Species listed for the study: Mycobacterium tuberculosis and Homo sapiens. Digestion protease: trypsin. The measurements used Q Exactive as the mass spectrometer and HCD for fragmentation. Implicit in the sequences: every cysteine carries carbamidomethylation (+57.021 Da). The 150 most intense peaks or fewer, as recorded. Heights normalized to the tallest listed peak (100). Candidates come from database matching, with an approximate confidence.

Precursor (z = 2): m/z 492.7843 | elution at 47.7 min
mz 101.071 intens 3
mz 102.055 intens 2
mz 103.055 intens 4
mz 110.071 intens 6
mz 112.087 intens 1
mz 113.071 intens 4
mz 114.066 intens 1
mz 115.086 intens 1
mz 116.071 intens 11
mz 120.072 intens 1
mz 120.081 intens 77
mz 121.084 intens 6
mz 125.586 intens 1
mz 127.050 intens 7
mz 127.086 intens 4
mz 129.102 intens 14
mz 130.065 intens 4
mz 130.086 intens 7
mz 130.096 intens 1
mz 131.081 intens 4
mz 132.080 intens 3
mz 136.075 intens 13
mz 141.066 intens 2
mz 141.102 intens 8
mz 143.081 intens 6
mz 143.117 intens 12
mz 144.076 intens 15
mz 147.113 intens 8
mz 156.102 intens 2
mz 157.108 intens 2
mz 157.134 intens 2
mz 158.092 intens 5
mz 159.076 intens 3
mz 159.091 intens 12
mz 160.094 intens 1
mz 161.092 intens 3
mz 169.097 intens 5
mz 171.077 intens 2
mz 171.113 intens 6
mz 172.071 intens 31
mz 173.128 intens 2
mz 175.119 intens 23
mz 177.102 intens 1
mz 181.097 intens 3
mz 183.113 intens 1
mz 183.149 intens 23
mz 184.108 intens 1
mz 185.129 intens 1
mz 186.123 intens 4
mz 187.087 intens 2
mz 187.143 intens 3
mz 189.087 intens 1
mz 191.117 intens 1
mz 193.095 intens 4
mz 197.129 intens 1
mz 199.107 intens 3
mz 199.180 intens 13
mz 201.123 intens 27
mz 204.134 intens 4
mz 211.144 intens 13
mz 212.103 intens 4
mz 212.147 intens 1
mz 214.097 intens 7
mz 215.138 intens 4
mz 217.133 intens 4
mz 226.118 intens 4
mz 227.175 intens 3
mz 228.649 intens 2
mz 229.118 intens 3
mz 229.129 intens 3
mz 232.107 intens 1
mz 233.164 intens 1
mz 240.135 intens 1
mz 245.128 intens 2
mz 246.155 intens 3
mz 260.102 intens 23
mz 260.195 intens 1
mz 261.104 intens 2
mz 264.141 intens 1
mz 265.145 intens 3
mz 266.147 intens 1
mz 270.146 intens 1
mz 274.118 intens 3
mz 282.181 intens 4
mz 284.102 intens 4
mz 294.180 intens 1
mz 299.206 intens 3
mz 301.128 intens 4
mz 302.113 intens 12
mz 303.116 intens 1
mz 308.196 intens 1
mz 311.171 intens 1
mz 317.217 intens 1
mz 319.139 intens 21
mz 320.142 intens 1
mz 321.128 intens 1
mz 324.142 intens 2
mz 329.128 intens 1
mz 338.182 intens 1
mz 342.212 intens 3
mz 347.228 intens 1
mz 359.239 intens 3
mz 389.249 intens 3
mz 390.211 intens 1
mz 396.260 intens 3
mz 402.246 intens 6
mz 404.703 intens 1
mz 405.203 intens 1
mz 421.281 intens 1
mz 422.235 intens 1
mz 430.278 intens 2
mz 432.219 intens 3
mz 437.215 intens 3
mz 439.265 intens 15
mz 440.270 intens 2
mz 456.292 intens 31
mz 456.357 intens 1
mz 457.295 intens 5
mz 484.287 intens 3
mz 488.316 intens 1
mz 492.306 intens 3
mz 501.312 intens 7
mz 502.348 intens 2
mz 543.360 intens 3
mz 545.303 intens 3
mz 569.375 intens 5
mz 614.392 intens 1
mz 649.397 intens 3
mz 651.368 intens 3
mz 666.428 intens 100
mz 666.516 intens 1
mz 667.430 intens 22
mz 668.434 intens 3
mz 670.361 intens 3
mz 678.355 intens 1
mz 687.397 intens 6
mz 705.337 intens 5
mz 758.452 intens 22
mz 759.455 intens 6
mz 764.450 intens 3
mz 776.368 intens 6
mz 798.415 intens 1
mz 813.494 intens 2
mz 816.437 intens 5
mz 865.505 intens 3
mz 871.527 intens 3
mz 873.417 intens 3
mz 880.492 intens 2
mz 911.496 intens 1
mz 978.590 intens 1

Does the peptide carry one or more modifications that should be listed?
None to report.

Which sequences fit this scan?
{"NGFPLPLAR": "99%"}

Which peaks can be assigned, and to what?
- Imm-R-NH3, 112.087
- Imm-F, 120.081
- Imm-F+i, 121.084
- a2, 144.076
- y1-H2O, 157.108
- int LA-CO, 157.134
- y1-NH3, 158.092
- b2, 172.071
- y1, 175.119
- int PL-CO, 183.149
- int LA, 185.129
- int PL, 211.144
- int PL+i, 212.147
- int FP-CO, 217.133
- y4²⁺, 228.649
- y2-NH3, 229.129
- int FP, 245.128
- y2, 246.155
- int PLA, 282.181
- b3-H2O, 301.128
- b3-NH3, 302.113
- b3-NH3+i, 303.116
- int PLP, 308.196
- b3, 319.139
- b3+i, 320.142
- y3-NH3, 342.212
- y3, 359.239
- int PLPL, 421.281
- y4-NH3, 439.265
- y4-NH3+i, 440.270
- y4, 456.292
- y4+i, 457.295
- y5, 569.375
- y6-NH3, 649.397
- y6, 666.428
- y6+i, 667.430
- y6+2i, 668.434
- y7, 813.494

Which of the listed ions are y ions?
y1, y2, y3, y4, y5, y6 and y7.

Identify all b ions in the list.
b2 and b3.